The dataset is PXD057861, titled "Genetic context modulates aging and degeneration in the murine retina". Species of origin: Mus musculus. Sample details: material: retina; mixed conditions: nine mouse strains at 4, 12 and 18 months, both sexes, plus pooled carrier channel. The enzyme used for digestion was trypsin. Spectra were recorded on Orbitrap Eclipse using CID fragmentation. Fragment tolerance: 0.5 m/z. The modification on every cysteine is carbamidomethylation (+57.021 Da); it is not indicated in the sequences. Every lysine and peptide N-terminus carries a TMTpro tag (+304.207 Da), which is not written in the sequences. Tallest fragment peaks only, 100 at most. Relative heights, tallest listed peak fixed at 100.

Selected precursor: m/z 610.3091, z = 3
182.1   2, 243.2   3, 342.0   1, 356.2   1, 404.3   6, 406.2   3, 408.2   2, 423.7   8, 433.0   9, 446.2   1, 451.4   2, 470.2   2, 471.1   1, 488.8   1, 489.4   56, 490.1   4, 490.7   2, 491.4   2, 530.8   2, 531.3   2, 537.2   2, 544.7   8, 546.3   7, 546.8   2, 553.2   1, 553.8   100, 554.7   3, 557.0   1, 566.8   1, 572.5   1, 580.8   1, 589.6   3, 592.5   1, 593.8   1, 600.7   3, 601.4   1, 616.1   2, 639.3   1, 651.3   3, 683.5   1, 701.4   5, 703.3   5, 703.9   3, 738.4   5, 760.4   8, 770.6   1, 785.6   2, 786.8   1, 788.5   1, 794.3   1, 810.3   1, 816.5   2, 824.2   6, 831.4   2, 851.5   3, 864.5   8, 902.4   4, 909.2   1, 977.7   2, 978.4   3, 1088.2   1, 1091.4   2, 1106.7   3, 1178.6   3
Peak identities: 553.8 is y4 | 651.3 is y5 +P | 738.4 is y6 +S | 851.5 is y7 +I | 978.4 is b5 | 546.3 is b6 2+ +I | 1178.6 is b7 +S | 703.9 is b9 2+ +PM | 760.4 is b10 2+ +L | 406.2 is y3-NH3 | 554.7 is y4 iso1
Proposed peptides:
- YAEYFISPMLQY (90%)
Mods: only the fixed ones | Molecular formula: C82[13C]7H126N14[15N]2O23S | Intensity explained: 43% | Protein match: Importin-5 (Ipo5, Q8BKC5) | Residues: 902-913 | Protein's organism: Mus musculus | Neutral mass: 1827.905 Da | Cleavage: one end was not made by the enzyme